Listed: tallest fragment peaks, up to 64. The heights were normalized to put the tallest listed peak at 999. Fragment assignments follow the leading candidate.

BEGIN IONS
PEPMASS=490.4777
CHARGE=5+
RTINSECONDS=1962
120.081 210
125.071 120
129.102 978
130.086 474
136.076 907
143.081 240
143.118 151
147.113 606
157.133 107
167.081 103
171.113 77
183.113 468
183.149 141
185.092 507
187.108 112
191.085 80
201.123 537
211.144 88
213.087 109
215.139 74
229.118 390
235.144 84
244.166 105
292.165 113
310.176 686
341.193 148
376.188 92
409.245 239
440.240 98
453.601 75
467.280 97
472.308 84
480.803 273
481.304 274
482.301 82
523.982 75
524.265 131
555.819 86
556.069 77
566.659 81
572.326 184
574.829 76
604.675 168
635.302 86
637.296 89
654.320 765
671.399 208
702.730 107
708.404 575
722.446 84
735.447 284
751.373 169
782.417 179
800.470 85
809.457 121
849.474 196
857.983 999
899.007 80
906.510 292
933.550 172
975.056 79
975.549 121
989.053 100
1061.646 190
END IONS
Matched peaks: y1+ +K (147.11), y2+ +Y (310.18), y3+ +V (409.25), y8+ (975.55), y11++ +PLR (671.40), y12++ +K (735.45), y18+++ (708.40), b2+ +ID (229.12), y1-H2O+ (129.10), y1-NH3+ (130.09), y2-H2O+ (292.17), y5-NH3+ (635.30), a2+ (201.12), int. PSR (341.19), int. PSRPTD (654.32), Imm-Y (136.08)
Likeliest peptide: IDPPSRPTDKPLRLPLQDVYK, confident
Modified residues: none | Elemental formula: C111H182N30O32 | Precursor error: -0.6 ppm | Backbone bonds with an ion: 8 of 20 | Stretches of unproven order: I1-D2, P4-D9, P11-R13, L14-D18

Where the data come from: Protease for the digest: trypsin. The mass spectrometer used for acquisition was Q Exactive.